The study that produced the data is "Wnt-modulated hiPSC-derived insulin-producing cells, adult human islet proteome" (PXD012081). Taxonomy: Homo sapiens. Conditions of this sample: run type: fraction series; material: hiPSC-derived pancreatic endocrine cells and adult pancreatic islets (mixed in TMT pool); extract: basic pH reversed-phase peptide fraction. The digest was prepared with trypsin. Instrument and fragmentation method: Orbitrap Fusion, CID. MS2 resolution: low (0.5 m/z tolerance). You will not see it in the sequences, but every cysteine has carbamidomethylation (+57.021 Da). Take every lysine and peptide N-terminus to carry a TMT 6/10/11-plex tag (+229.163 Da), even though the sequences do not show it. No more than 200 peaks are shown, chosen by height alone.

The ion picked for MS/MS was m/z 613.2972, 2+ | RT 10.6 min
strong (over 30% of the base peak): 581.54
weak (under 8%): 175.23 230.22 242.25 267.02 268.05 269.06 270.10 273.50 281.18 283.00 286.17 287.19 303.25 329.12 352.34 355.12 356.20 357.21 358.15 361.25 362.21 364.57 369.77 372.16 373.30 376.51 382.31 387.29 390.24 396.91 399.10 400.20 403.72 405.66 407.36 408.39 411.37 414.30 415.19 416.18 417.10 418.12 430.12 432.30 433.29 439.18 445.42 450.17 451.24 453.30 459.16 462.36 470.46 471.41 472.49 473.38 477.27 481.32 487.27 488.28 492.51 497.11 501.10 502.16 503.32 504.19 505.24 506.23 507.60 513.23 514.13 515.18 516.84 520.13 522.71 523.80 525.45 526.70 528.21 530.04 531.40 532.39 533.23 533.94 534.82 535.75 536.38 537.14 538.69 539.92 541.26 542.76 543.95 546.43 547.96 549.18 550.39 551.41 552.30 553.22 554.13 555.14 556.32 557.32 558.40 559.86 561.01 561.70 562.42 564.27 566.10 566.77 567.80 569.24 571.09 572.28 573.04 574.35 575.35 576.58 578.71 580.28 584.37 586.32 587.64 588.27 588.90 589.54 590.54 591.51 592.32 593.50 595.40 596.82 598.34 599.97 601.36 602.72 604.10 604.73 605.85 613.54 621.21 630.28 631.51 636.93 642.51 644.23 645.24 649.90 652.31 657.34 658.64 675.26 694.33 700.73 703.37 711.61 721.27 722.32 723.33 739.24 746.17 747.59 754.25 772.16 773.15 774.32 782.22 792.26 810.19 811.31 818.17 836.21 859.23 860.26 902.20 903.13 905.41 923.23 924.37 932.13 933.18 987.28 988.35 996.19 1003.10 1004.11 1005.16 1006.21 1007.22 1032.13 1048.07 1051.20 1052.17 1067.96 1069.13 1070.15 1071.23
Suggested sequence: CDM[Oxidation]SALQR
Certainty: low, 60%
Measured neutral mass: 1224.580 Da
Peak labels: b2 = 505.24, b2 13C = 506.23